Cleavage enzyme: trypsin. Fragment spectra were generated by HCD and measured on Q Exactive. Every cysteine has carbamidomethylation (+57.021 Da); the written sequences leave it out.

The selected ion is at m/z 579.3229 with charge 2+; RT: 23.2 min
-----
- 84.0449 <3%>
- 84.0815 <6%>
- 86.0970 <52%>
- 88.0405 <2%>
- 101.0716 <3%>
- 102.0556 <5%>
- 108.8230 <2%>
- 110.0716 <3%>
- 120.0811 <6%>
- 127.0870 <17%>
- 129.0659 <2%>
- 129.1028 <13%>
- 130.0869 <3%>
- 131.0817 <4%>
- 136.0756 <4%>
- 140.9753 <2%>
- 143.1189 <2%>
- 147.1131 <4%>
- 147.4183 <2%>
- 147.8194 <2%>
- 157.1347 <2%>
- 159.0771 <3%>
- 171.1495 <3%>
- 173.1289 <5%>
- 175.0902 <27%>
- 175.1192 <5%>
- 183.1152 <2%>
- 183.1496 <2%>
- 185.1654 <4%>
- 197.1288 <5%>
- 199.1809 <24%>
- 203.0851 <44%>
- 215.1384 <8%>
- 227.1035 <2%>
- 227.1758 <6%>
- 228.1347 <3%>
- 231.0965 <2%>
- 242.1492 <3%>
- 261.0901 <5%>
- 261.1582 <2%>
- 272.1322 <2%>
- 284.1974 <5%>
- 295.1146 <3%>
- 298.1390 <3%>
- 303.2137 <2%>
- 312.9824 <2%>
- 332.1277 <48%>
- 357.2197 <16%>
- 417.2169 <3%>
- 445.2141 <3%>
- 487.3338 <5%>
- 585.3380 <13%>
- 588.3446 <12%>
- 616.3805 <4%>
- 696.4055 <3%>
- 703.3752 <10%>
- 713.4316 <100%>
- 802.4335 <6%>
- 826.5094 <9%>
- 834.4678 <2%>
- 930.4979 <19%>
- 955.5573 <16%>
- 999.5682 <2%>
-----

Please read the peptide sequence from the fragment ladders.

The precursor ion (m/z 579.3229, charge 2+) has a neutral mass of 1156.631 Da.

The y series is read from the C-terminus and starts from water plus a proton (19.018):
y1 147.1131: +128.0953 = K
y2 303.2137: +156.1006 = R
y4 487.3338: +184.1201 = a gap that may be A + L/I (this step gives no order)
y5 616.3805: +129.0467 = E
y6 713.4316: +97.0511 = P
y7 826.5094: +113.0778 = L/I
y8 955.5573: +129.0479 = E
Last y ion to MH+: 202.08 = a gap that may be A + M, or T + T (this step gives no order)

The b series is read from the N-terminus and starts from a proton (1.007):
b2 203.0851: +202.0778 = a gap that may be A + M, or D + S, or T + T (this step gives no order)
b3 332.1277: +129.0426 = E
b4 445.2141: +113.0864 = L/I

Together the steps give [gap 202.0778]ELPE[gap 184.1201]RK, with each open stretch written as its mass. Leu and Ile weigh the same, so both are written L.

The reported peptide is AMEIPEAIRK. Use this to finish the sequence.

202.0778: AM, 202.078 by calculation
184.1201: AI, 184.121 by calculation
Total: 1156.627 Da calculated, 1156.631 Da from the precursor.

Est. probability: 0.99
Peak labels:
y1 147.11
y2 303.21
y4 487.33
y5 616.38
y6 713.43
y6++ 357.22
y7 826.51
y8 955.56
b2 203.09
b3 332.13
b4 445.21
y1-H2O 129.10
y1-NH3 130.09
y6-NH3 696.41
a2 175.09
a4 417.22
internal PE 227.10
internal ME 261.09
internal PEA 298.14
imm E-H2O 84.04
imm K-NH3 84.08
imm L/I 86.10
imm E 102.06